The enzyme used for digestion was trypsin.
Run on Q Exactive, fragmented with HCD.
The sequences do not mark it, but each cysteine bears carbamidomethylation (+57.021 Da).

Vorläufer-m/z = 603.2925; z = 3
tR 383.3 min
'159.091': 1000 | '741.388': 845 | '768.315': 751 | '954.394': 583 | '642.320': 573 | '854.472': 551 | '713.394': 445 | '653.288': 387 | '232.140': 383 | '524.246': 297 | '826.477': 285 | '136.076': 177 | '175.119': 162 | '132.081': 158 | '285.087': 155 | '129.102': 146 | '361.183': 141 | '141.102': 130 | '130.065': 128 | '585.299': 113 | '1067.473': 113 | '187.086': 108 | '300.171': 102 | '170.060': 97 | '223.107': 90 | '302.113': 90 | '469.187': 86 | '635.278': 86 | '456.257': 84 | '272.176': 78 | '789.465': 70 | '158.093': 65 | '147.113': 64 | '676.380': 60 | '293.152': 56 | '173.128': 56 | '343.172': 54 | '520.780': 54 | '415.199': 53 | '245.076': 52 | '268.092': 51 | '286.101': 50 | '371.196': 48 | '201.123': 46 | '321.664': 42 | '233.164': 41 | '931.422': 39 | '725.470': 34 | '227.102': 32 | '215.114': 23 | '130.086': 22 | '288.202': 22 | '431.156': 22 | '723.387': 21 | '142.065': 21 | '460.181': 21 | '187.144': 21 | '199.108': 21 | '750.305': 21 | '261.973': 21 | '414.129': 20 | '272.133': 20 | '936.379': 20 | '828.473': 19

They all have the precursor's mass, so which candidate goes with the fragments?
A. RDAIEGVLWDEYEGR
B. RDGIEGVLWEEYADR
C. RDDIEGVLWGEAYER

A; RDAIEGVLWDEYEGR. In terms of matched b and y ions, the counts are 19 for A, 5 for B and 2 for C.

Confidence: 99%
Marked peaks:
159.091 Imm-W
741.388 b7
768.315 y6
954.394 y7
642.320 b6
854.472 b8
713.394 a7
653.288 y5
232.140 y2
524.246 y4
826.477 a8
136.076 Imm-Y
175.119 y1
361.183 y3
585.299 b5
1067.473 y8
300.171 LW internal
302.113 WD internal
469.187 y7-NH3++
635.278 y5-H2O
456.257 b4
272.176 LW-CO internal
158.093 y1-NH3
293.152 b5++
343.172 b3
520.780 b9++
415.199 LWD internal
245.076 DE internal
371.196 b7++
321.664 b6++
215.114 y2-NH3
431.156 WDE internal
750.305 y6-H2O
272.133 b2
936.379 y7-H2O